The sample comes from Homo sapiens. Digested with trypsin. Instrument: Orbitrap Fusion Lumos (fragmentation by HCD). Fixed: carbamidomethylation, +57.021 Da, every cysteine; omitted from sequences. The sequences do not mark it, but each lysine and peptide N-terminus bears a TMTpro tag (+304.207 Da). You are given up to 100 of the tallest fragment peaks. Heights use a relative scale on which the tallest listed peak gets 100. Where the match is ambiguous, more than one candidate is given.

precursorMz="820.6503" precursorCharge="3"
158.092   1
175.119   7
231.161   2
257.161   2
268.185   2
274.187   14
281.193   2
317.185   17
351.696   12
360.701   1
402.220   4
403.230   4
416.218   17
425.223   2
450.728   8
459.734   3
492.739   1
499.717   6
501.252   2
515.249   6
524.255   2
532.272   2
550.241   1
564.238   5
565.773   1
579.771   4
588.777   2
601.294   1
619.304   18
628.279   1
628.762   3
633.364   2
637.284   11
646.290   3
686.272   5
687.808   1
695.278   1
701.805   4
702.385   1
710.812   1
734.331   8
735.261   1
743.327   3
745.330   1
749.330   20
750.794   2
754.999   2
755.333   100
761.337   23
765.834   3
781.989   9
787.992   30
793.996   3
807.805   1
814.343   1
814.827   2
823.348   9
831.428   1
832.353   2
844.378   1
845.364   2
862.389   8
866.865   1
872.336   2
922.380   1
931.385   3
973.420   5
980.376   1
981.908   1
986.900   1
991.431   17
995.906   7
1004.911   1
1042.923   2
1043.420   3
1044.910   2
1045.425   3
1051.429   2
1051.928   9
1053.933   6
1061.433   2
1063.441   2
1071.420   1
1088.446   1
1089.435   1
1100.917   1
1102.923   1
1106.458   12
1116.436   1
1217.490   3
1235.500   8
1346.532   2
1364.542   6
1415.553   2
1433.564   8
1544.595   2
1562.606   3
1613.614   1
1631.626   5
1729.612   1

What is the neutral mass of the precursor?
A neutral mass of 2458.929 Da follows from (m/z − 1.00728) × 3.

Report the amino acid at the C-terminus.
Arginine, R.

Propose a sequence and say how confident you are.
RGDS[Phospho]ES[Phospho]EEDEQDSEEVR
ID confidence: 0.99

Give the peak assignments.
158.09 = y1-NH3 | 175.12 = y1 | 231.16 = b1^2 | 257.16 = y2-NH3 | 274.19 = y2 | 317.19 = b3^2 | 351.70 = b4-H3PO4^2 | 403.23 = y3 | 416.22 = b5-H3PO4^2 | 499.72 = b6-H3PO4^2 | 515.25 = y4-NH3 | 532.27 = y4 | 564.24 = b7-H3PO4^2 | 601.29 = y5-H2O | 619.30 = y5 | 628.76 = b8-H3PO4^2 | 633.36 = b3 | 686.27 = b9-H3PO4^2 | 702.39 = b4-H3PO4 | 734.33 = y6 | 735.26 = b9^2 | 750.79 = b10-H3PO4^2 | 787.99 = p-H3PO4^3 | 814.83 = b11-H3PO4^2 | 831.43 = b5-H3PO4 | 844.38 = y7-H2O | 845.36 = y7-NH3 | 862.39 = y7 | 872.34 = b12-H3PO4^2 | 973.42 = y8-H2O | 980.38 = b14-H3PO4^2 | 991.43 = y8 | 1088.45 = y9-H2O | 1089.44 = y9-NH3 | 1106.46 = y9 | 1217.49 = y10-H2O | 1235.50 = y10 | 1346.53 = y11-H2O | 1364.54 = y11 | 1433.56 = y12-H3PO4 | 1562.61 = y13-H3PO4 | 1729.61 = y14-H3PO4